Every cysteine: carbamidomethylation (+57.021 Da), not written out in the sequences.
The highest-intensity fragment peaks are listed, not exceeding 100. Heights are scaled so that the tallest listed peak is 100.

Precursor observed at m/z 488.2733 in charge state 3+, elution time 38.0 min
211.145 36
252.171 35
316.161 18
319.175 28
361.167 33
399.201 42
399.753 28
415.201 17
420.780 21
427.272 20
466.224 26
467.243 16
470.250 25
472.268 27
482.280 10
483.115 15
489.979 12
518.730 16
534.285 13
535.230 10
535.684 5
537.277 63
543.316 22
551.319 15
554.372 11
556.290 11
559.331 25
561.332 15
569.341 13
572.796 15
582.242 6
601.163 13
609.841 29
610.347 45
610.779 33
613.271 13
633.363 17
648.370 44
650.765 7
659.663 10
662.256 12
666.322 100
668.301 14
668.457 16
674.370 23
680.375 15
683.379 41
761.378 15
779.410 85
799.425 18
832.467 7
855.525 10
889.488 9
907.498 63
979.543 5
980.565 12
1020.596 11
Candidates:
1. PFTPIKLEAFGSR, confident
Modifications: none | Elemental formula: C69H107N17O18 | Matched intensity: 38% | From protein: 6-phosphogluconolactonase (pgl, Q9A6N1) | Location: 2-14 | Observed mass: 1461.798 Da
Assigned peaks:
* 666.322 = y6
* 779.410 = y7
* 907.498 = y8
* 537.277 = y5
* 683.379 = y12^2
* 609.841 = y11^2
* 319.175 = y3
* 559.331 = y10^2
* 674.370 = y12-18^2
* 980.565 = b9-17
* 1020.596 = y9
* 889.488 = y8-18
* 979.543 = b9-18

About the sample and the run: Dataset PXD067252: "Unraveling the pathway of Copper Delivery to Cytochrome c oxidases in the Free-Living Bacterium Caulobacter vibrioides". Derived from Caulobacter vibrioides NA1000. Recorded for this sample: strain: NA1000; material: whole cells. The protease here was trypsin. Instrument used: timsTOF Pro.